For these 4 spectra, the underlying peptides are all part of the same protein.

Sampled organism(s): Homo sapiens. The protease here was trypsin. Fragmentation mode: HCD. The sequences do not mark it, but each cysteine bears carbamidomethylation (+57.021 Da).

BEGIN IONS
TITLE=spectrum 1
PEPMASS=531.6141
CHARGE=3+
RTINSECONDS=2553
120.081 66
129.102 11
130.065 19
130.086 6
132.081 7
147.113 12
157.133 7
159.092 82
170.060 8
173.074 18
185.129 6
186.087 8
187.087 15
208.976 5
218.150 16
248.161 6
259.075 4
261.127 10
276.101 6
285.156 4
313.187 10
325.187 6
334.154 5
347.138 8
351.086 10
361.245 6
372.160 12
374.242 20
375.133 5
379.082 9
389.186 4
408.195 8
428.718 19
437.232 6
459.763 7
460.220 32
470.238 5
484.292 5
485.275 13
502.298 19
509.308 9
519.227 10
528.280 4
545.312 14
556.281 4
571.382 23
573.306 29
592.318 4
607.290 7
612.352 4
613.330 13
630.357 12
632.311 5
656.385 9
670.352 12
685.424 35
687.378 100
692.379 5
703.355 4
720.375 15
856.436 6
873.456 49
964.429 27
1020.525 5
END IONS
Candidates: {"LAQM[+15.9949]LFWGQQGVAK": "99%"}
Annotation:
* 120.081 = immonium F
* 129.102 = y1-H2O
* 130.086 = y1-NH3
* 147.113 = y1
* 157.133 = a2
* 159.092 = immonium W
* 185.129 = b2
* 186.087 = internal GQ
* 218.150 = y2
* 261.127 = internal M[+15.9949]L
* 276.101 = internal QM[+15.9949]
* 285.156 = internal QGV
* 313.187 = b3
* 334.154 = internal FW
* 347.138 = internal AQM[+15.9949]
* 374.242 = y4
* 389.186 = internal QM[+15.9949]L
* 408.195 = internal M[+15.9949]LF
* 428.718 = y8-NH3++
* 437.232 = y8++
* 460.220 = b4
* 470.238 = y12+++
* 485.275 = y5-NH3
* 502.298 = y5
* 509.308 = b5-CH4SO
* 545.312 = a5
* 556.281 = b5-NH3
* 573.306 = b5
* 613.330 = y6-NH3
* 630.357 = y6
* 632.311 = y11-NH3++
* 670.352 = y7-NH3
* 687.378 = y7
* 692.379 = a6
* 720.375 = b6
* 856.436 = y8-NH3
* 873.456 = y8
* 1020.525 = y9

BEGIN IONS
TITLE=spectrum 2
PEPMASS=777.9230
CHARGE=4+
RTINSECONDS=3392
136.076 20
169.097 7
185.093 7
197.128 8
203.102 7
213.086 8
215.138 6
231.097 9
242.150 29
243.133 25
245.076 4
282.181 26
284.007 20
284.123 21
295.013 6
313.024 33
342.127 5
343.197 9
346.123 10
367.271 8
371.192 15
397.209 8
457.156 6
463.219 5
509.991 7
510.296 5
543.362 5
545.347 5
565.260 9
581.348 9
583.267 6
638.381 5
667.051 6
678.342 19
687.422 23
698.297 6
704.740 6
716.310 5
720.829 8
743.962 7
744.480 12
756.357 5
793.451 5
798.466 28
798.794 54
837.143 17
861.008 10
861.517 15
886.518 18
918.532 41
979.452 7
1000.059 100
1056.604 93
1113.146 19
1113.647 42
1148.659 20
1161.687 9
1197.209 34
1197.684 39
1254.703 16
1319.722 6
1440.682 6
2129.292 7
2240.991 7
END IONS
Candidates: {"GALETEDPALIYDYAIVLFKGQGVKKNR": "99%"}
Annotation:
* 136.076 = immonium Y
* 169.097 = internal PA
* 185.093 = internal DP-CO
* 203.102 = internal ET-CO
* 213.086 = internal DP
* 215.138 = internal LE-CO
* 231.097 = internal ET
* 242.150 = b3
* 243.133 = internal LE
* 245.076 = internal ED
* 282.181 = internal PAL
* 284.123 = internal DPA
* 342.127 = internal EDP
* 343.197 = a4
* 346.123 = internal TED
* 371.192 = b4
* 397.209 = internal DPAL
* 463.219 = internal DYAI
* 545.347 = y4
* 581.348 = y10++
* 583.267 = b6-H2O
* 667.051 = y17+++
* 687.422 = y12++
* 698.297 = b7-H2O
* 704.740 = y18+++
* 716.310 = b7
* 743.962 = y13++
* 798.466 = y21+++
* 798.794 = y21+++ isotope
* 861.008 = y15++
* 861.517 = y15++ isotope
* 886.518 = y8
* 918.532 = y16++
* 1000.059 = y17++
* 1056.604 = y18++
* 1113.146 = y19++
* 1113.647 = y19++ isotope
* 1148.659 = y20++
* 1161.687 = y10
* 1197.209 = y21++
* 1254.703 = y22++

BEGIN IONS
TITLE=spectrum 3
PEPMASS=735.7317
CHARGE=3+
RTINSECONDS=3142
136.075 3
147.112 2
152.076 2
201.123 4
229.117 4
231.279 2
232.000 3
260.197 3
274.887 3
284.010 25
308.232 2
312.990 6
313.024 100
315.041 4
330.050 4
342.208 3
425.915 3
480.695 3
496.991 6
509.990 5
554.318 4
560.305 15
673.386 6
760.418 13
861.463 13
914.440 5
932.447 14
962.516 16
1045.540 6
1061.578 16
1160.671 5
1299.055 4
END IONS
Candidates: {"LDISFNGGQIVVTTSIGQDLK": "99%"}
Annotation:
* 147.112 = y1
* 201.123 = a2
* 229.117 = b2
* 260.197 = y2
* 342.208 = b3
* 560.305 = y5
* 673.386 = y6
* 760.418 = y7
* 861.463 = y8
* 914.440 = b9-H2O
* 932.447 = b9
* 962.516 = y9
* 1045.540 = b10
* 1061.578 = y10
* 1160.671 = y11

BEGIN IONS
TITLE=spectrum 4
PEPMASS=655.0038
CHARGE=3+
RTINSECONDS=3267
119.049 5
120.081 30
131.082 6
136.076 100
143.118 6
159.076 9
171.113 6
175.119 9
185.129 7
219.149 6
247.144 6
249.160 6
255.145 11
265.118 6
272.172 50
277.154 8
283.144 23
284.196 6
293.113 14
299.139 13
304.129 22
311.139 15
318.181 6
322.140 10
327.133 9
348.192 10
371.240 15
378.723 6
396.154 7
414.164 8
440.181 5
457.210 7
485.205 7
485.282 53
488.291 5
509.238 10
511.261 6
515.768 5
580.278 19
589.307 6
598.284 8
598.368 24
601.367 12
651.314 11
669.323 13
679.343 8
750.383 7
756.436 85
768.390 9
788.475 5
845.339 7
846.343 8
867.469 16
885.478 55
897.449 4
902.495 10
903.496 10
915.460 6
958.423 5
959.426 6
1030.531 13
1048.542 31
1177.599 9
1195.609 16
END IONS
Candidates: {"ASYYLAVFYETGLNVPR": "99%"}
Annotation:
* 120.081 = immonium F
* 131.082 = a2
* 136.076 = immonium Y
* 143.118 = internal AV-CO
* 159.076 = b2
* 171.113 = internal AV
* 175.119 = y1
* 185.129 = internal LA
* 219.149 = internal VF-CO
* 247.144 = internal VF
* 249.160 = internal YL-CO
* 255.145 = y2-NH3
* 265.118 = internal YE-CO
* 272.172 = y2
* 277.154 = internal YL
* 283.144 = internal FY-CO
* 284.196 = internal LAV
* 293.113 = internal YE
* 299.139 = internal YY-CO
* 304.129 = b3-H2O
* 311.139 = internal FY
* 318.181 = internal AVF
* 322.140 = b3
* 327.133 = internal YY
* 348.192 = internal YLA
* 371.240 = y3
* 378.723 = y7++
* 396.154 = internal SYY-H2O
* 414.164 = internal SYY
* 440.181 = internal FYE
* 457.210 = a4
* 485.205 = b4
* 485.282 = y4
* 515.768 = y9-H2O++
* 580.278 = b5-H2O
* 589.307 = y10-H2O++
* 598.284 = b5
* 598.368 = y5
* 651.314 = b6-H2O
* 669.323 = b6
* 750.383 = b7-H2O
* 756.436 = y7
* 768.390 = b7
* 867.469 = y8-H2O
* 885.478 = y8
* 897.449 = b8-H2O
* 915.460 = b8
* 1030.531 = y9-H2O
* 1048.542 = y9
* 1177.599 = y10-H2O
* 1195.609 = y10

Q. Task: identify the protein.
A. Protein sel-1 homolog 3 (SEL1L3, Q68CR1).

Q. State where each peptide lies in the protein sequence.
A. LDISFNGGQIVVTTSIGQDLK (358-378), ASYYLAVFYETGLNVPR (572-588), LAQMLFWGQQGVAK (695-708), GALETEDPALIYDYAIVLFKGQGVKKNR (720-747).

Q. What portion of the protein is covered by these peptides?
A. Coverage by residue: 80 of 1132 (7%).